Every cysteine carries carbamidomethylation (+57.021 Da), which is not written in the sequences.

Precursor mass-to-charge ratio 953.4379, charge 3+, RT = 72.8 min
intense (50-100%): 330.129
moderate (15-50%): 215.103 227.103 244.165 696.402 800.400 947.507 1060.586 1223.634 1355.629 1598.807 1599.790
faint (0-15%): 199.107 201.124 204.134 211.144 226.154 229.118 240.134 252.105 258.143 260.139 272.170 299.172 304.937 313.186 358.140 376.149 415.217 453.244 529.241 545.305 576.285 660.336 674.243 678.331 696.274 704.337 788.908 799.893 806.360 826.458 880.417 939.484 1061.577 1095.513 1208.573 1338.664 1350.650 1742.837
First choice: DVDLPEMSNDGSPYDYIGGHPNLQPK - 90%
Elemental formula: C124H184N32O44S; Monoisotopic mass: 2857.2865 Da; Precursor mass error: +1.9 ppm; Matched intensity: 69%; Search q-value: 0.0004; Protein's organism: Dreissena polymorpha; Measured neutral mass: 2857.292 Da; Order taken from the database: D1-V2, L4-E6, M7-D10, G11-S12, P13-Y14, G18-H20, P21-Q24, P25-K26
Assignments:
199.11 → PE-CO internal
201.12 → DL-CO internal
211.14 → LP internal
215.10 → b2
226.15 → y2-H2O
227.10 → PE internal
229.12 → DL internal
244.17 → y2
330.13 → b3
358.14 → PEM internal
376.15 → PYD internal
453.24 → PNLQ internal
674.24 → PEMSND internal
696.40 → y6
799.89 → y14(2+)
947.51 → y9
1060.59 → y10
1095.51 → y20(2+)
1223.63 → y11
1338.66 → y12
1598.81 → y14
1742.84 → y16

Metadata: The sample was obtained from Dreissena polymorpha. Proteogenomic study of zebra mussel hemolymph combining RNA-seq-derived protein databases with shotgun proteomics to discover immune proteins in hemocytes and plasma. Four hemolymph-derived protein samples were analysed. The proteins had been digested by trypsin. The instrument in this experiment was Q Exactive.